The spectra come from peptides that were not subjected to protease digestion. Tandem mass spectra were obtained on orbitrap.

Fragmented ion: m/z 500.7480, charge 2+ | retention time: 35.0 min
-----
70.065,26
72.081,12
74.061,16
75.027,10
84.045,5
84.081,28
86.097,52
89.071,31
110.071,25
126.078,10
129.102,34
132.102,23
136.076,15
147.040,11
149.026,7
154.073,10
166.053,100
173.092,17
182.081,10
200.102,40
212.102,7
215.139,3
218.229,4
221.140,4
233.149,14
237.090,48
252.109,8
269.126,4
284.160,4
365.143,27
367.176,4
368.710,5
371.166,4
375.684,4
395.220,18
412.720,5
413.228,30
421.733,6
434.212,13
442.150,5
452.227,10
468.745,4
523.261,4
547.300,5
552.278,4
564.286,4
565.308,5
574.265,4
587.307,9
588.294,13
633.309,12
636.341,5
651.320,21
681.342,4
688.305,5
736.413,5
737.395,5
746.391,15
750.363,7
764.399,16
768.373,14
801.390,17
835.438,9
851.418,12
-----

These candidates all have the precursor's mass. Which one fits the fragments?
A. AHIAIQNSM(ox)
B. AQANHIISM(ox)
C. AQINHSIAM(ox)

Option C: AQINHSIAM(ox). Matches among the b and y ions: 2 for A, 4 for B and 10 for C.

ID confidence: confident
Labelled peaks: 84.045: immonium Q-NH3 | 86.097: immonium L/I | 110.071: immonium H | 166.053: y1 | 173.092: y2-CH4SO | 200.102: b2 | 237.090: y2 | 252.109: internal NH | 452.227: internal INHS | 468.745: precursor-CH4SO++ | 564.286: b5 | 574.265: y5 | 633.309: b6-H2O | 651.320: b6 | 688.305: y6 | 736.413: a7 | 737.395: y7-CH4SO | 746.391: b7-H2O | 764.399: b7 | 801.390: y7 | 835.438: b8
Probably mixed in: KFHPNGSTL, charge 2, m/z 500.77; its peaks: 132.102: y1 | 233.149: y2 | 413.228: b3 | 588.294: y6 | 681.342: b6 | 768.373: b7